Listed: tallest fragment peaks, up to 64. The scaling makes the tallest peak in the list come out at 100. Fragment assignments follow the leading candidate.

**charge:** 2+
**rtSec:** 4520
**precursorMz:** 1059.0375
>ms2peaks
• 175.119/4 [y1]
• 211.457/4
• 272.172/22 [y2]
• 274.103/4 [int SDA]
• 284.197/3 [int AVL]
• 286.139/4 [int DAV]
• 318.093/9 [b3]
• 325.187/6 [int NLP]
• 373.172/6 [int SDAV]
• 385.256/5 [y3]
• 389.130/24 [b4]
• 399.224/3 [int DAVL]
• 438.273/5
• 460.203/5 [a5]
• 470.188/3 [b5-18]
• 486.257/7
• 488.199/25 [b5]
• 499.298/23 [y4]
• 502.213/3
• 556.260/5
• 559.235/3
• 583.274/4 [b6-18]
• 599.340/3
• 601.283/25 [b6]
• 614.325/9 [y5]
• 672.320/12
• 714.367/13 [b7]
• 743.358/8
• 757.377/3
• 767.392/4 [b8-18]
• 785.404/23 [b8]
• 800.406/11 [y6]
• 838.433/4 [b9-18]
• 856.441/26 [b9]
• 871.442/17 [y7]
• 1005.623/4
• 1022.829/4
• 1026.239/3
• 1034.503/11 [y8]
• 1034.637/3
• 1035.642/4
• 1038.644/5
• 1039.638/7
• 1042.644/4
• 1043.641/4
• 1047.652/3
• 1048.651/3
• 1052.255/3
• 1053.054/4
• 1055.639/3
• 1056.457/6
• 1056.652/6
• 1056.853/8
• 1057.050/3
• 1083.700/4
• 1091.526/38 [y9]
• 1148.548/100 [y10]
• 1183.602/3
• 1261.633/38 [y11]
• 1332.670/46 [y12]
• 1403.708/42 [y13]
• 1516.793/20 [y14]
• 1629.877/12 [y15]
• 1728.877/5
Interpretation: DSDAVLLAAIGGYAWDNLPR
Confidence: high, 99%
Not ruled out: none in contention
Modifications: none; Calculated monoisotopic mass: 2116.0589 Da; Mass error: +0.7 ppm; Matched intensity: 81%; Backbone bonds with an ion: 17 of 19; Observed mass: 2116.060 Da; Residues whose order the peaks leave open: D1-D3

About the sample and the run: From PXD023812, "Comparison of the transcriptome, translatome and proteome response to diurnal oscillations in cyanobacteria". The sample derives from Synechocystis sp. PCC 6803 substr. GT-I. Recorded for this sample: strain: PCC 6803 substrain GT-I; material: cells; medium: BG-11; setting: turbidostat photobioreactor, artificial day-night light regime, 7% CO2. Digest: trypsin. MS instrument: Q Exactive HF | fragmentation: HCD.